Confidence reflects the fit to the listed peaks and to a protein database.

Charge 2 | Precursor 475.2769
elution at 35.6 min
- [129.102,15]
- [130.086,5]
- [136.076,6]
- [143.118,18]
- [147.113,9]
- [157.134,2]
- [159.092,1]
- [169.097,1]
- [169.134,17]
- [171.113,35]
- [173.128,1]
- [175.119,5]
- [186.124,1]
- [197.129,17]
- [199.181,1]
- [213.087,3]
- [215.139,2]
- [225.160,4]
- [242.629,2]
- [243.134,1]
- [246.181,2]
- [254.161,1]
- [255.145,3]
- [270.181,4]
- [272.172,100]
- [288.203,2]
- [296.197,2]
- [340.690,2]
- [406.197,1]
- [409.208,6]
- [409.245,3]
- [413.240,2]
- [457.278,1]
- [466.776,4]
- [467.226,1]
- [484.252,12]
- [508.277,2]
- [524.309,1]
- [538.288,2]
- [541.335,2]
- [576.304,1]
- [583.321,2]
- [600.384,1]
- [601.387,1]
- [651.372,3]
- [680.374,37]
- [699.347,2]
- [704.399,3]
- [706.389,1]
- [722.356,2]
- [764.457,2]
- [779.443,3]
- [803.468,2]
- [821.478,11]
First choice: AVVPVPDPR
How sure: very strong, 99%
Modified residues: none | Theoretical neutral mass: 948.5393 Da | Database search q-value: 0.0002 | Species: Sulfurospirillum multivorans
Peak annotations: 272.172 y2, 680.374 y6, 171.113 b2, 143.118 a2, 197.129 int(VP), 169.134 int(VP-CO), 484.252 y4, 409.208 int(PVPD), 175.119 y1, 270.181 b3, 779.443 y7, 213.087 int(PD), 255.145 y2-NH3, 340.690 y6²⁺, 583.321 y5, 296.197 int(VVP), 242.629 y4²⁺, 467.226 y4-NH3, 254.161 y2-H2O
Likely interfering peptide: KGIIEYVK (2+, m/z 475.29): 147.113 y1, 186.124 b2, 246.181 y2, 409.245 y3, 538.288 y4, 541.335 b5, 651.372 y5, 704.399 b6, 764.457 y6, 803.468 b7, 821.478 y7

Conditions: Organisms in this study: Sulfurospirillum multivorans and Sulfurospirillum cavolei NBRC 109482. Cells lysed by bead mill; crude extract run briefly into SDS gel, band excised, reduced, alkylated, trypsin digested, ZipTip desalted; nano-LC C18 90 min gradient, Orbitrap Fusion DDA with HCD. Sample conditions: material: cells; extract: crude extract, short SDS gel cleanup. Digest: trypsin. The peptide ions were fragmented by HCD; the mass spectrometer was Orbitrap Fusion.